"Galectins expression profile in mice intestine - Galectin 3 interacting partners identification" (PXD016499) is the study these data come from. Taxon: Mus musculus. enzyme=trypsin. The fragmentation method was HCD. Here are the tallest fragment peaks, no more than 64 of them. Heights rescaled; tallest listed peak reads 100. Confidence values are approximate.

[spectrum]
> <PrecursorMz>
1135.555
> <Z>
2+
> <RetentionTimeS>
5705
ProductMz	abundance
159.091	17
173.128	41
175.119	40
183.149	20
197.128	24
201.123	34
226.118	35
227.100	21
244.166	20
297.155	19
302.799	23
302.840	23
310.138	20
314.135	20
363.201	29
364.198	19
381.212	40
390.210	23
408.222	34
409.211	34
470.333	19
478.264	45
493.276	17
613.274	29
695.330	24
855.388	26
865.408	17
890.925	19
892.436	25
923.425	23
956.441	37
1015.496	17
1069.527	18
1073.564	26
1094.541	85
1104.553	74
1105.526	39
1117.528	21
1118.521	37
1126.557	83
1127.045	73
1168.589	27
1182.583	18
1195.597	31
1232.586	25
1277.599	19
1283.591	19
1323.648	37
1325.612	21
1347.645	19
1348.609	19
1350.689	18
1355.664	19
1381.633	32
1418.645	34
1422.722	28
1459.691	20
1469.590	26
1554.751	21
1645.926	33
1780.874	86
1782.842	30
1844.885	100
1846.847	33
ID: QPTVPESLADYITAAYVEM(ox)R (confidence 90%)
Mods: oxidation on M19 | Molecular formula: C100H156N24O34S | Theoretical neutral mass: 2269.0936 Da | Cleavages seen: 9 of 19 | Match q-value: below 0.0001 | Measured neutral mass: 2269.095 Da | Order not shown by the fragments: Q1-P2, T3-V4, P5-L8, A14-M19
Ion assignments: y1 (175.119) | y7 (855.388) | y8 (956.441) | y9 (1069.527) | y10 (1232.586) | y11 (1347.645) | y12 (1418.645) | y16 (1844.885) | b2 (226.118) | y5-H2O (695.330) | y10-CH4SO (1168.589) | y15-H2O^2+ (865.408) | y16-CH4SO (1780.874) | b3-NH3 (310.138) | b4-H2O (408.222) | b4-NH3 (409.211) | p-H2O^2+ (1126.557) | p-NH3^2+ (1127.045) | internal PES (314.135) | internal PESLAD (613.274)